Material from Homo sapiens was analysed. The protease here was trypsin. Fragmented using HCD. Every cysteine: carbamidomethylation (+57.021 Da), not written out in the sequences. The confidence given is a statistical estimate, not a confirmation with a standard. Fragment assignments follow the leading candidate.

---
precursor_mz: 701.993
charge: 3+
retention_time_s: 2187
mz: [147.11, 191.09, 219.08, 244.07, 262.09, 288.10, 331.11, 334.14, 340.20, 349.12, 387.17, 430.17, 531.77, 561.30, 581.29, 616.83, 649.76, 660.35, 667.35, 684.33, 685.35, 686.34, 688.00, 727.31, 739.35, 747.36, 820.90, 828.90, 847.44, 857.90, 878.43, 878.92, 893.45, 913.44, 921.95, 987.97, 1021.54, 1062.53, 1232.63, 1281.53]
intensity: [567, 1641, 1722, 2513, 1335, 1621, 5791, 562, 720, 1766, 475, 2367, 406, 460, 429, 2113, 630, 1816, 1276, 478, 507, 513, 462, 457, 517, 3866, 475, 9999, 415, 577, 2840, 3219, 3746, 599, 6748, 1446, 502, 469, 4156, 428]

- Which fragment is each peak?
  147.11 = y1, 191.09 = int. MS-CO, 219.08 = int. MS, 244.07 = b2-H2O, 262.09 = b2, 331.11 = b3-H2O, 340.20 = int. PNK, 349.12 = b3, 430.17 = b4-H2O, 616.83 = y11²⁺, 667.35 = y12²⁺, 747.36 = y13²⁺, 828.90 = y14²⁺, 878.43 = y15²⁺, 893.45 = y8, 913.44 = y16-NH3²⁺, 921.95 = y16²⁺, 1021.54 = y9, 1232.63 = y11

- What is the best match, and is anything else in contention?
  1. [Carbamyl]-SMSVYCTPNKPSRTSMSK (prob. 0.99)

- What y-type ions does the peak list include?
  y1, y8, y9, y11, y12, y13, y14, y15 and y16.

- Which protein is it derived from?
  Sarcoplasmic/endoplasmic reticulum calcium ATPase 2 (ATP2A2, P16615), residues 493 to 510.

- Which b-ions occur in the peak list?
  b2 and b3.